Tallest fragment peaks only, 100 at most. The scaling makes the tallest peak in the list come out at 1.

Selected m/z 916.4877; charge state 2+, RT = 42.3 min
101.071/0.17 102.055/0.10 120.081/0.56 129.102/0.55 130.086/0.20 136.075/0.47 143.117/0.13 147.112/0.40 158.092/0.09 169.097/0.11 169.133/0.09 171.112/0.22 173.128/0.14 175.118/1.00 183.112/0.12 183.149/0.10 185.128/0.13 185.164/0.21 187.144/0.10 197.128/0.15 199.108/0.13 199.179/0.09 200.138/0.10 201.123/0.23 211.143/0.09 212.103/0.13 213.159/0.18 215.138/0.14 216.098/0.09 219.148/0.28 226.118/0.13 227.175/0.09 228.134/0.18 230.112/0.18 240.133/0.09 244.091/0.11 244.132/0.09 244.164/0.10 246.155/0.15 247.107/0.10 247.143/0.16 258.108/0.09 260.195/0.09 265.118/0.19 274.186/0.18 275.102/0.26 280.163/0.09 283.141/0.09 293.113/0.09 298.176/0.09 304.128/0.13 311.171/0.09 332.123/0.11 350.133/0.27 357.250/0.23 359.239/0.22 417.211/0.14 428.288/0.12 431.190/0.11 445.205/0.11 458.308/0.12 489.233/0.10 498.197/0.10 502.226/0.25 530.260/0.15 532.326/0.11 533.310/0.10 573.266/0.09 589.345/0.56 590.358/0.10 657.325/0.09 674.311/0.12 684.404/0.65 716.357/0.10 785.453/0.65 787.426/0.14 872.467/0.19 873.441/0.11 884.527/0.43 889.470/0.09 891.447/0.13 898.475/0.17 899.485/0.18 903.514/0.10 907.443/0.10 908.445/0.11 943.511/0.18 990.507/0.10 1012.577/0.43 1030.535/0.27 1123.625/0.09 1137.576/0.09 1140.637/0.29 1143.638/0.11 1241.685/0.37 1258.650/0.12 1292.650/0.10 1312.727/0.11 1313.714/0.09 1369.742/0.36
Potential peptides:
#1 EYGLGATQQVTPEVLAR - 0.99
Modified residues: none; Formula: C80H130N22O27; Precursor error: +7.2 ppm; Explained intensity: 42%; Bond coverage: 14 of 16; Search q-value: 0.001; Neutral mass: 1830.961 Da; Order taken from the database: E1-Y2, P12-E13
Peak labels:
101.07 imm(Q)
102.06 a1
136.08 imm(Y)
158.09 y1-17
175.12 y1
212.10 int. GAT-18
228.13 int. GLG
230.11 int. GAT
246.16 y2
265.12 a2
275.10 b2-18
280.16 int. VTP-18
293.11 b2
298.18 int. VTP
332.12 b3-18
350.13 b3
359.24 y3
445.21 b4-18
458.31 y4
502.23 b5-18
573.27 b6-18
674.31 b7-18
684.40 y6
785.45 y7
884.53 y8
1012.58 y9
1140.64 y10
1241.69 y11
1312.73 y12
1369.74 y13

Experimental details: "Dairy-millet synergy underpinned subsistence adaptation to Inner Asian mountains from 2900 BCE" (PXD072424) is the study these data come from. The sample: organism: Homo sapiens; material: dental calculus; extract: EDTA demineralization, FASP tryptic digest. Digested with trypsin. The data come from Q Exactive HF.